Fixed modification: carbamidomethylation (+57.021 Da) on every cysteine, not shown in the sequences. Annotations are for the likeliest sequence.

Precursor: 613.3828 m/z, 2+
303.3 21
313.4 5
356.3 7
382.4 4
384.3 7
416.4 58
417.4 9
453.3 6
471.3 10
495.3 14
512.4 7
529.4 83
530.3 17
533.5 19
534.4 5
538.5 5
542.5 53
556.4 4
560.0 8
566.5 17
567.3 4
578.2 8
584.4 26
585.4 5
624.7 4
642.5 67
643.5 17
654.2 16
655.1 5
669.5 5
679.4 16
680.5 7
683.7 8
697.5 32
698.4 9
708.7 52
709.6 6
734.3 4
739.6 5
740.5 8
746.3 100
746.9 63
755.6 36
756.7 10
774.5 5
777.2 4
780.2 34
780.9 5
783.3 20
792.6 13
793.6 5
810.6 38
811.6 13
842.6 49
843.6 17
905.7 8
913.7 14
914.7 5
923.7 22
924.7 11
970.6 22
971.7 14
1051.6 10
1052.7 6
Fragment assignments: [(303.3, "y2"), (416.4, "y3"), (529.4, "y4"), (642.5, "y5"), (755.6, "y6"), (842.6, "y7"), (913.7, "y8"), (970.6, "y9"), (542.5, "y10++"), (313.4, "b4"), (384.3, "b5"), (471.3, "b6"), (584.4, "b7"), (697.5, "b8"), (810.6, "b9"), (923.7, "b10"), (1051.6, "b11"), (512.4, "y4-NH3"), (533.5, "y10-H2O++"), (453.3, "b6-H2O"), (566.5, "b7-H2O"), (679.4, "b8-H2O"), (792.6, "b9-H2O"), (905.7, "b10-H2O"), (356.3, "a5"), (556.4, "a7"), (669.5, "a8"), (417.4, "y3 M+1"), (530.3, "y4 M+1"), (567.3, "b7-H2O M+1"), (585.4, "b7 M+1"), (643.5, "y5 M+1"), (680.5, "b8-H2O M+1"), (698.4, "b8 M+1"), (756.7, "y6 M+1"), (793.6, "b9-H2O M+1"), (811.6, "b9 M+1"), (843.6, "y7 M+1"), (914.7, "y8 M+1"), (924.7, "b10 M+1"), (971.7, "y9 M+1"), (1052.7, "b11 M+1")]
Best match: AALGASLLLLQR
Confidence in the match: 0.99
Calculated monoisotopic mass: 1224.7554 Da
Precursor error: -3.6 ppm
Intensity explained: 68%
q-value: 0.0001
Source protein: Radial spoke head protein 9 homolog (RSPH9, A0A8V0ZAM7)
Species: Gallus gallus
Neutral mass: 1224.751 Da

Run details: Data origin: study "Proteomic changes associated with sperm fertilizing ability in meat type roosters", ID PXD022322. Derived from Gallus gallus. Enzymatic digestion was performed using trypsin. Source instrument: LTQ Orbitrap Velos. Fragments were measured at unit resolution, so match them within 0.5 m/z.